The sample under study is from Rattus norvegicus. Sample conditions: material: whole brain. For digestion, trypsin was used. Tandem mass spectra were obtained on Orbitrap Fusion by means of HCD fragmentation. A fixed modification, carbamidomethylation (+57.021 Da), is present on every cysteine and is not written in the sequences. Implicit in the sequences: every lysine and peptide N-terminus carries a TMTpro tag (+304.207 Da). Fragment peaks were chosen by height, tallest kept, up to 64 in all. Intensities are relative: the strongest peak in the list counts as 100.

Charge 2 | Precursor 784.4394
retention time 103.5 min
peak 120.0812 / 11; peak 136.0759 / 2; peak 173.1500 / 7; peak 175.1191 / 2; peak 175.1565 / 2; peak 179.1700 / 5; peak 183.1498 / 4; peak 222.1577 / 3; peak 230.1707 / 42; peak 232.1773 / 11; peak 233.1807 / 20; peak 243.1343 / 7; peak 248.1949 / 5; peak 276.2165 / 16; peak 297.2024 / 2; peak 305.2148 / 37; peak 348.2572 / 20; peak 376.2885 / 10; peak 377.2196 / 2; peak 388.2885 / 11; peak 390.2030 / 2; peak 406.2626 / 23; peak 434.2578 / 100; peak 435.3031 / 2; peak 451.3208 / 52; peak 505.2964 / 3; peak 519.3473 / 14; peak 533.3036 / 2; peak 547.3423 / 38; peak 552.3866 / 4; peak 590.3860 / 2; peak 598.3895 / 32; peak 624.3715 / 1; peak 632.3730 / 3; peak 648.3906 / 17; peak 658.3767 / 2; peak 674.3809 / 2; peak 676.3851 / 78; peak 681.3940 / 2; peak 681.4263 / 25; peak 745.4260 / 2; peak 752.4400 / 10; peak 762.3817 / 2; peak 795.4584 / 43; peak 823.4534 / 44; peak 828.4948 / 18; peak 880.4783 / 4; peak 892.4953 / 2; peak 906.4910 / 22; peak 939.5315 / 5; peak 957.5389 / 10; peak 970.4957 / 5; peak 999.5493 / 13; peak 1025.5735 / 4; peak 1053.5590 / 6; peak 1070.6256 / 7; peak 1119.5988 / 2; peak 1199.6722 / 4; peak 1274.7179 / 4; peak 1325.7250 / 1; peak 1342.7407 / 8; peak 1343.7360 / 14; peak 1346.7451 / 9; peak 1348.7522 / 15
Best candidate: ELEFM[Oxidation]FK, 98%
Elemental formula: C61[13C]14H116N10[15N]4O19S; Mass error: +1.9 ppm; Backbone bonds with an ion: 6 of 6; Protein match: C-type lectin domain family 2 member L (Clec2l, Q0ZCA7); Protein positions: 140-146; Taxon: Rattus norvegicus; Precursor neutral mass: 1566.864 Da
Matched peaks: 434.2578 b1, 676.3851 b3, 451.3208 y1, 823.4534 b4, 795.4584 a4, 547.3423 b2, 305.2148 whole tag, 598.3895 y2, 681.4263 y3-CH4SO, 406.2626 a1, 906.4910 b5-CH4SO, 828.4948 y4-CH4SO, 648.3906 a3, 519.3473 a2, 120.0812 immonium F, 752.4400 precursor-CH4SO²⁺, 957.5389 y5-CH4SO, 1070.6256 y6-CH4SO, 243.1343 int LE, 1053.5590 b6-CH4SO, 970.4957 b5, 745.4260 y3, 892.4953 y4, 658.3767 b3-H2O, 390.2030 int LEF